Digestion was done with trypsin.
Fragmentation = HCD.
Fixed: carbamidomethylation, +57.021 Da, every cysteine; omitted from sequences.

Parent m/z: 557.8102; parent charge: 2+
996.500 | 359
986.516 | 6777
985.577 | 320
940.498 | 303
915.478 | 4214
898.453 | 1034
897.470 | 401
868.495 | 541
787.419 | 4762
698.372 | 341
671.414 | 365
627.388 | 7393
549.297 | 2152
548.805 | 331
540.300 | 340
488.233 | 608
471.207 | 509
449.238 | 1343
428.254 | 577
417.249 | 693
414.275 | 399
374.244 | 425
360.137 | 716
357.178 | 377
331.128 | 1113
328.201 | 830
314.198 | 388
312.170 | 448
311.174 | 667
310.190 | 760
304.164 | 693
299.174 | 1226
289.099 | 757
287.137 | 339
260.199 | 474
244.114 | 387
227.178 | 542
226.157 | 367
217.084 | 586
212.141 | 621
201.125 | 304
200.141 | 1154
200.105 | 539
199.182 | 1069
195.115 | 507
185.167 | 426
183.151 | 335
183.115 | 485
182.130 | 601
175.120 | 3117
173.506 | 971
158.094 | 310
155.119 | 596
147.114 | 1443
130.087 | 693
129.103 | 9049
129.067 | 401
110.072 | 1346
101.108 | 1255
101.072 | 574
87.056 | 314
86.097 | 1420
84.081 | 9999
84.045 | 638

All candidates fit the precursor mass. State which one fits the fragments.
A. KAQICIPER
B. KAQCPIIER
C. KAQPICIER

Choose B, KAQCPIIER.

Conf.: almost certain
Fragment annotation: 84.08 [imm(K-NH3)] | 627.39 [y5] | 986.52 [y8] | 787.42 [y6] | 915.48 [y7] | 175.12 [y1] | 549.30 [prec-NH3++] | 86.10 [imm(L/I)] | 449.24 [y7-H2O++] | 101.11 [a1] | 200.14 [b2] | 199.18 [int. II-CO] | 898.45 [y7-NH3] | 328.20 [b3] | 310.19 [b3-H2O] | 289.10 [int. QC] | 360.14 [int. AQC] | 304.16 [y2] | 417.25 [y3] | 311.17 [b3-NH3] | 84.05 [imm(E-H2O)] | 488.23 [b4] | 182.13 [b2-H2O] | 101.07 [imm(Q)] | 227.18 [int. II] | 200.11 [int. AQ] | 471.21 [b4-NH3] | 183.12 [b2-NH3] | 897.47 [y7-H2O] | 314.20 [y5++] | 698.37 [b6] | 287.14 [y2-NH3] | 548.81 [prec-H2O++] | 158.09 [y1-NH3] | 940.50 [b8]